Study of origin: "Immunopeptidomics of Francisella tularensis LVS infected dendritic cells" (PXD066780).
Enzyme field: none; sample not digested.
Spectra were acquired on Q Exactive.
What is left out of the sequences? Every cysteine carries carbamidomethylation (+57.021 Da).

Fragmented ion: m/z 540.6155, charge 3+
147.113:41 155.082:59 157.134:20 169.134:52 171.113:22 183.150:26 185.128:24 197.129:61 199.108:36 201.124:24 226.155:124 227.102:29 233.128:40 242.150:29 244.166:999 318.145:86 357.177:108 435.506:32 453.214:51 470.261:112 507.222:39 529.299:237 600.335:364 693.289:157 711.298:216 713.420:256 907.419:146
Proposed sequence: GPYYTEPVIAGLDPK
Estimated confidence: 0.99
Modified residues: none | Formula: C76H114N16O23 | Calculated monoisotopic mass: 1618.8243 Da | Precursor error: +0.2 ppm | Matched intensity: 90% | Backbone bonds with an ion: 8 of 14 | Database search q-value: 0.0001 | Source protein: Proteasome subunit beta type-3 (Psmb3, Q9R1P1) | Organism: Mus musculus | Measured neutral mass: 1618.825 Da
Peak labels:
147.113  y1
155.082  b2
157.134  int. IA-CO
169.134  int. PV-CO
171.113  int. GL
185.128  int. IA
197.129  int. PV
199.108  int. EP-CO
226.155  y2-H2O
227.102  int. EP
242.150  int. IAG
244.166  y2
318.145  b3
357.177  int. AGLD
529.299  y5
600.335  y6
693.289  b6-H2O
711.298  b6
713.420  y7
907.419  b8